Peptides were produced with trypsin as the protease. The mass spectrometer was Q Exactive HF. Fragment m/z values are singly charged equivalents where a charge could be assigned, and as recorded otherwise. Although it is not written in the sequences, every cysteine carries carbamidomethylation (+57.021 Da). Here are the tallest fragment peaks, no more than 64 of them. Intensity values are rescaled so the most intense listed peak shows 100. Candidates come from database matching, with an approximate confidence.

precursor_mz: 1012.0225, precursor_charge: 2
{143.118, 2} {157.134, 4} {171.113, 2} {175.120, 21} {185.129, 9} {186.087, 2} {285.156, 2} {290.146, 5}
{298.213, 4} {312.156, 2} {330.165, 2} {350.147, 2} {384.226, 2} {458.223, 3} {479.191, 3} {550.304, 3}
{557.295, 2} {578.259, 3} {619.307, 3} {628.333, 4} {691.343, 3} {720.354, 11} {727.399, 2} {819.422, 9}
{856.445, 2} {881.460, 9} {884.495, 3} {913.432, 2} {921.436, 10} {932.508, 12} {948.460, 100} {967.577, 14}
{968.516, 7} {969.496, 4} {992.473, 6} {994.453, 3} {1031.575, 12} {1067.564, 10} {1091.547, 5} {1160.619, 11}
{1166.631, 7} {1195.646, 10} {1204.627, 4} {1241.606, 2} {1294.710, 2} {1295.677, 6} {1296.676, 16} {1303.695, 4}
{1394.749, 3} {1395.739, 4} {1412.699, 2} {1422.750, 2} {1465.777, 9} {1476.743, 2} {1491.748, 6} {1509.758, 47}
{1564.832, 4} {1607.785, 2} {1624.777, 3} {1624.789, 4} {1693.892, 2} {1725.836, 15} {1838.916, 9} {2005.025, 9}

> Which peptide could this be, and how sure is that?
ALLTDPDHEVLVTTVEDR, firm, 99%

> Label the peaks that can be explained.
157.13: a2
175.12: y1
185.13: b2
290.15: y2
298.21: b3
312.16: int(LTD-H2O)
330.17: int(LTD)
350.15: int(PDH)
479.19: int(PDHE)
578.26: int(PDHEV)
619.31: y5
691.34: int(PDHEVL)
720.35: y6
819.42: y7
932.51: y8
992.47: b9
1031.58: y9
1091.55: b10
1160.62: y10
1204.63: b11
1303.70: b12
1412.70: y12
1491.75: y13-H2O
1509.76: y13
1624.78: y14
1725.84: y15
1838.92: y16

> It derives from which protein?
Methoxymalonate biosynthesis protein (SRIMR7_12715, A0ABY3YZ74), residues 234 to 251.

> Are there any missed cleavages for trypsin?
None were missed.

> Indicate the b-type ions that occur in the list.
b2, b3, b9, b10, b11 and b12.

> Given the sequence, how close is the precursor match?
From the calculated m/z, 1012.0208, an error of +1.7 ppm follows.